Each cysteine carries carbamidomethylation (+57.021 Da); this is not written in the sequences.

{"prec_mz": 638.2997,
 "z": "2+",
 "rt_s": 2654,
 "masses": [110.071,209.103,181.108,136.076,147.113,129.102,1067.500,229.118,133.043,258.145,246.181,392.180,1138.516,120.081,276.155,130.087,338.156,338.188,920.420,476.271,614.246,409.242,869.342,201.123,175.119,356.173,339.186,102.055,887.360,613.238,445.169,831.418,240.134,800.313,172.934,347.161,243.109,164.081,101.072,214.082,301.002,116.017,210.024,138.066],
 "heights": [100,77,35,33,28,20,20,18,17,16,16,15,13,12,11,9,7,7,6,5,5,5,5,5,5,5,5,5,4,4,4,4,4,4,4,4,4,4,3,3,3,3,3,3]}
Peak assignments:
147.113	y(1)
276.155	y(2)
476.271	y(4)
1067.500	y(10)
209.103	b(2)
356.173	b(3)
887.360	b(9)
129.102	y(1)-H2O
130.087	y(1)-NH3
258.145	y(2)-H2O
181.108	a(2)
201.123	SI internal
243.109	GGQ internal
101.072	imm(Q)
102.055	imm(E)
110.071	imm(H)
120.081	imm(F)
ID: HAFSGGQDSIEK
How sure: 99%
Modified residues: none
Precursor mass error: -3.4 ppm
Matched intensity: 64%
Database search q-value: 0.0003
Precursor neutral mass: 1274.585 Da
Residues whose order the peaks leave open: H1-A2, S4-D8

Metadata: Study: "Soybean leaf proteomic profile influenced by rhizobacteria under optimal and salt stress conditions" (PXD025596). Species sampled: Glycine max. Conditions of this sample: material: leaf; setting: growth chamber, vermiculite; time: 28 days after planting. Proteolytic enzyme: trypsin. Spectra were acquired on Q Exactive HF.